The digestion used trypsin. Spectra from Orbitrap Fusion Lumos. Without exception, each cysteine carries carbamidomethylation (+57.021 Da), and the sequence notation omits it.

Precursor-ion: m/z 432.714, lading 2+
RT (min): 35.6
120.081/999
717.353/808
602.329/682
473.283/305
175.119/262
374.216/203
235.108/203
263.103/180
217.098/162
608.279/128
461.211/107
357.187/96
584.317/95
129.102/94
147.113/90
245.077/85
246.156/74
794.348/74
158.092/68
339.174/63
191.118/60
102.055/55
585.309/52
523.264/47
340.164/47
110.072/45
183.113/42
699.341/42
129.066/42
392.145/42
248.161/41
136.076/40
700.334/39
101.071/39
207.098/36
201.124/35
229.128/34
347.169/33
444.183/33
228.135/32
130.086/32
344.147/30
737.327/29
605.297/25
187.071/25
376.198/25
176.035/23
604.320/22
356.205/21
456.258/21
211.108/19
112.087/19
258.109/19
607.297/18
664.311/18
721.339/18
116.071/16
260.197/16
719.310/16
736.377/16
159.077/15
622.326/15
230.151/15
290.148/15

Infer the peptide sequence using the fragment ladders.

The neutral mass is 863.413 Da for the 2+ precursor at m/z 432.714.

For the y series, read from the C-terminus and start from water plus a proton (19.018):
y1 175.119: +156.101 = R
y2 246.156: +71.037 = A
y3 374.216: +128.060 = Q
y4 473.283: +99.067 = V
y5 602.329: +129.046 = E
y6 717.353: +115.024 = D
From the last y ion to the intact peptide (MH+): 147.07 = F

b series | from N-terminus | start H+ (1.007):
b2 263.103: +262.096 = a gap consistent with D + F, or M + M
b3 392.145: +129.042 = E

The match is FDEVQAR (calculated mass 863.414 Da).

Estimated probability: 99%
Peak identities: 101.071 immonium Q | 102.055 immonium E | 112.087 immonium R-NH3 | 120.081 immonium F | 158.092 y1-NH3 | 175.119 y1 | 228.135 int VQ | 229.128 y2-NH3 | 235.108 a2 | 245.077 int DE | 246.156 y2 | 263.103 b2 | 344.147 int DEV | 356.205 y3-H2O | 357.187 y3-NH3 | 374.216 y3 | 392.145 b3 | 456.258 y4-NH3 | 473.283 y4 | 584.317 y5-H2O | 602.329 y5 | 699.341 y6-H2O | 717.353 y6